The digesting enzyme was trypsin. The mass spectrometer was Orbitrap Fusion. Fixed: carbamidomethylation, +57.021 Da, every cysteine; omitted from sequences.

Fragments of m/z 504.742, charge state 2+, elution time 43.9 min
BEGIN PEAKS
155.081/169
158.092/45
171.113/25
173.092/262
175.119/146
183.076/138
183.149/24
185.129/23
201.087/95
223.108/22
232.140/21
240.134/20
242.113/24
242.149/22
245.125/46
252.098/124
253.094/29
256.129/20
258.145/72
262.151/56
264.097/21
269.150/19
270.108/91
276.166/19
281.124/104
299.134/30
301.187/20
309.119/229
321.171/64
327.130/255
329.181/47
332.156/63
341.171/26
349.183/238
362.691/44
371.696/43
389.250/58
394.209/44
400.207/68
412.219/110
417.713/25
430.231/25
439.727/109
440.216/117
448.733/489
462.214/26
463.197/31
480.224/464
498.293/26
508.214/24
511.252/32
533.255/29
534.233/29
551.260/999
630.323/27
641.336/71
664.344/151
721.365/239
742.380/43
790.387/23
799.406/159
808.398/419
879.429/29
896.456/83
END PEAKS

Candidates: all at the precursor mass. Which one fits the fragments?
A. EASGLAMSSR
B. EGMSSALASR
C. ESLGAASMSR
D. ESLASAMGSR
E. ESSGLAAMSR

Option A: EASGLAMSSR. Looking at matched b and y ions, we get 11 for A, 4 for B, 6 for C, 4 for D and 4 for E.

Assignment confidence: secure, 99%
Fragment annotation: y1+ 175.119; y2+ 262.151; y3+ 349.183; y4+ 480.224; y5+ 551.260; y6+ 664.344; y7+ 721.365; y8+ 808.398; y9+ 879.429; y9++ 440.216; b2+ 201.087; y1-NH3+ 158.092; y2-NH3+ 245.125; y3-NH3+ 332.156; y4-H2O+ 462.214; y4-NH3+ 463.197; y5-H2O+ 533.255; y5-NH3+ 534.233; y8-H2O+ 790.387; b2-H2O+ 183.076; b3-H2O+ 270.108; b4-H2O+ 327.130; b6-H2O+ 511.252; a2+ 173.092; GL internal 171.113; LA internal 185.129; SGL-H2O internal 240.134; GLA internal 242.149; SGL internal 258.145; ASGL internal 329.181